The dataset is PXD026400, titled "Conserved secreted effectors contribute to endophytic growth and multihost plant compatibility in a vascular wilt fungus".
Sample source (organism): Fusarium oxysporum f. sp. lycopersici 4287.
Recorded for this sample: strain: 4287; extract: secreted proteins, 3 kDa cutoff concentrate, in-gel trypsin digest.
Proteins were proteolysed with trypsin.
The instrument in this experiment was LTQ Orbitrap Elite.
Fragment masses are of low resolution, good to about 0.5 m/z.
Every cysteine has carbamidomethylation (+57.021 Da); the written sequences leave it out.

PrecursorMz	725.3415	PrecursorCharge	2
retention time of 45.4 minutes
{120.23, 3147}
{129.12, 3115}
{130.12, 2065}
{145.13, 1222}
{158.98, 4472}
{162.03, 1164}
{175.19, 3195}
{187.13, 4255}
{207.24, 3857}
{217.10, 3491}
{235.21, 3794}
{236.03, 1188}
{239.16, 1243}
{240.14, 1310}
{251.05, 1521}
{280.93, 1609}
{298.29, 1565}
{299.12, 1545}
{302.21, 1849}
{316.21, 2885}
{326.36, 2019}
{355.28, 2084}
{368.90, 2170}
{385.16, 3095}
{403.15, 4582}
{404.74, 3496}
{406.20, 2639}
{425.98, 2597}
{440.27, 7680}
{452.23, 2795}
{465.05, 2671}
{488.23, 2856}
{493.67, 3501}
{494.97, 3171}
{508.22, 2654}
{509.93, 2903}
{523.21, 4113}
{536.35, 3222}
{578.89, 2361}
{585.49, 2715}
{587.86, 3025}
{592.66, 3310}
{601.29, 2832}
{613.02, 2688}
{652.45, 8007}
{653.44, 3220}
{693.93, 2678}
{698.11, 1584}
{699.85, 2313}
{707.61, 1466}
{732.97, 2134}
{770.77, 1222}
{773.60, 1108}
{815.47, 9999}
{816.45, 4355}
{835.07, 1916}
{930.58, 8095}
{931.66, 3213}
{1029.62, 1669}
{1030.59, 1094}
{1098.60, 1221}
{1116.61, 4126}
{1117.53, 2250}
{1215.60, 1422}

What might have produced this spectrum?
FSVSVDYPDQHR (prob. 0.99)

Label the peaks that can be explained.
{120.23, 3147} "unknown"
{129.12, 3115} "unknown"
{130.12, 2065} "unknown"
{145.13, 1222} "unknown"
{158.98, 4472} "unknown"
{162.03, 1164} "unknown"
{175.19, 3195} "y1+"
{187.13, 4255} "unknown"
{207.24, 3857} "a2+"
{217.10, 3491} "b2-H2O+"
{235.21, 3794} "b2+"
{236.03, 1188} "unknown"
{239.16, 1243} "unknown"
{240.14, 1310} "unknown"
{251.05, 1521} "unknown"
{280.93, 1609} "unknown"
{298.29, 1565} "unknown"
{299.12, 1545} "unknown"
{302.21, 1849} "unknown"
{316.21, 2885} "b3-H2O+"
{326.36, 2019} "unknown"
{355.28, 2084} "unknown"
{368.90, 2170} "unknown"
{385.16, 3095} "unknown"
{403.15, 4582} "unknown"
{404.74, 3496} "unknown"
{406.20, 2639} "unknown"
{425.98, 2597} "unknown"
{440.27, 7680} "y3+"
{452.23, 2795} "unknown"
{465.05, 2671} "unknown"
{488.23, 2856} "unknown"
{493.67, 3501} "unknown"
{494.97, 3171} "unknown"
{508.22, 2654} "unknown"
{509.93, 2903} "unknown"
{523.21, 4113} "unknown"
{536.35, 3222} "unknown"
{578.89, 2361} "unknown"
{585.49, 2715} "unknown"
{587.86, 3025} "unknown"
{592.66, 3310} "unknown"
{601.29, 2832} "unknown"
{613.02, 2688} "unknown"
{652.45, 8007} "y5+"
{653.44, 3220} "y5+ isotope"
{693.93, 2678} "unknown"
{698.11, 1584} "unknown"
{699.85, 2313} "unknown"
{707.61, 1466} "unknown"
{732.97, 2134} "unknown"
{770.77, 1222} "unknown"
{773.60, 1108} "unknown"
{815.47, 9999} "y6+"
{816.45, 4355} "y6+ isotope"
{835.07, 1916} "unknown"
{930.58, 8095} "y7+"
{931.66, 3213} "y7+ isotope"
{1029.62, 1669} "y8+"
{1030.59, 1094} "y8+ isotope"
{1098.60, 1221} "y9-H2O+"
{1116.61, 4126} "y9+"
{1117.53, 2250} "y9+ isotope"
{1215.60, 1422} "y10+"

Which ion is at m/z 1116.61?
m/z 1116.61 corresponds to y9+, i.e. the last 9 residues (SVDYPDQHR), charge 1+.

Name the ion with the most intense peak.
Identity of m/z 815.47: y6+ - the last 6 residues (YPDQHR), charge 1+.

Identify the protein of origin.
FAD/NAD(P)-binding domain-containing protein (FOXG_15404, A0A0J9W384), residues 121 to 132.

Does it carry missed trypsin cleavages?
Zero missed sites.